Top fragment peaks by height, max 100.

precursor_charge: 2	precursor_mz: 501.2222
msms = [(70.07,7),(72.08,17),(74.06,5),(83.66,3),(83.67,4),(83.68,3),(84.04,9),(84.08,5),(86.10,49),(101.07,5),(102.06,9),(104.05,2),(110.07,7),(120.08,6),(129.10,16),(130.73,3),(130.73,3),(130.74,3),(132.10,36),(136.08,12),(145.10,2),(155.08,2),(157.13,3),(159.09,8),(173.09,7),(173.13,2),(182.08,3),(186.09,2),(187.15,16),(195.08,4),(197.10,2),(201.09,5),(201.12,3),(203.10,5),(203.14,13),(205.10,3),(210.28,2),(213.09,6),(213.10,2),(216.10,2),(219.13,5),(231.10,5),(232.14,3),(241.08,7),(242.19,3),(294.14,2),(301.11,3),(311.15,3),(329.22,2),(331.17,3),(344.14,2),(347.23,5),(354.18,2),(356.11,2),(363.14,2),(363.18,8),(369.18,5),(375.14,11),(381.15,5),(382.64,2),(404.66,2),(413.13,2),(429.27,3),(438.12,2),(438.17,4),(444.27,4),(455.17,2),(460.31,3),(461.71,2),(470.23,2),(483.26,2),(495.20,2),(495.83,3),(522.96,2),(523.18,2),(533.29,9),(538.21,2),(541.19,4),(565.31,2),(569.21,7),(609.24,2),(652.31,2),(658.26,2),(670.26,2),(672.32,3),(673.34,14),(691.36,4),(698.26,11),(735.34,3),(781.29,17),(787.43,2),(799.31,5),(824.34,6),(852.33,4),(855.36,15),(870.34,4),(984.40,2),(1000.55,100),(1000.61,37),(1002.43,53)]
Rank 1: NEHGMETAL
ID confidence: 99%
Competing matches: none close
Chemical formula: C40H64N12O16S
Bond coverage: 6 of 8
From protein: Phosphatidylinositol 4-kinase alpha (PI4KA, P42356)
Peak labels: immonium T at 74.06, immonium E-H2O at 84.04, immonium L/I at 86.10, immonium E at 102.06, immonium M at 104.05, immonium H at 110.07, y1 at 132.10, y2 at 203.14, a2 at 216.10, b3-H2O at 363.14, b3 at 381.15, b4 at 438.17, EHGM internal at 455.17, b5 at 569.21, a6 at 670.26, b6 at 698.26, b7-H2O at 781.29, b7 at 799.31, b8-H2O at 852.33, b8 at 870.34

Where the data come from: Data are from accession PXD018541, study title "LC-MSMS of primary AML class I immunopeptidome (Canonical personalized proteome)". Sample origin: Homo sapiens. The sample: material: xenograft tumor from NSG mouse; clinical group: acute myeloid leukemia; extract: MHC class I peptides. Sample preparation did not include digestion with a protease. The peptides were measured on Q Exactive HF.